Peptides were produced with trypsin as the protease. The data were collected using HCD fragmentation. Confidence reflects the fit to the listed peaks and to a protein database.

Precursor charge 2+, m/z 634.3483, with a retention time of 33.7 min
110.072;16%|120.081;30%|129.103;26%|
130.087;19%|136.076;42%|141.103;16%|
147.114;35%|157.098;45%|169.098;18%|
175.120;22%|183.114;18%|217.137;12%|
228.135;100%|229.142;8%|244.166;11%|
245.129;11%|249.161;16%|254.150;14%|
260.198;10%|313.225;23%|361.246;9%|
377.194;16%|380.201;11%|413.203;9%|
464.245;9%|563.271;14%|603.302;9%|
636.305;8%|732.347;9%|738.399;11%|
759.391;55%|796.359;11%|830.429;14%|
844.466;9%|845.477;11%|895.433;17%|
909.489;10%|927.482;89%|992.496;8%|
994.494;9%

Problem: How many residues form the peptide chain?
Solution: 13 residues.

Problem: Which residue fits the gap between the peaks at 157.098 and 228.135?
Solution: Delta = 71.037; match: alanine (A) (residue mass 71.037).

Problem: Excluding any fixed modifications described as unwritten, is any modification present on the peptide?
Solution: The answer is no.

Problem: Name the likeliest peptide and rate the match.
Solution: {"VGALPAPVTDAEK": "confident"}

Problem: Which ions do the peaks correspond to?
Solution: 129.103 (a2) | 130.087 (y1-NH3) | 141.103 (internal PA-CO) | 147.114 (y1) | 157.098 (b2) | 169.098 (internal PA) | 228.135 (b3) | 380.201 (y7++) | 413.203 (internal PVTD) | 464.245 (y9++) | 563.271 (y5) | 759.391 (y7) | 830.429 (y8) | 927.482 (y9)

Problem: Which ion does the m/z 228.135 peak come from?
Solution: m/z 228.135: b3, the first 3 residues (VGA), charge 1+.

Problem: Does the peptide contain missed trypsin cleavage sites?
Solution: Missed sites: 0.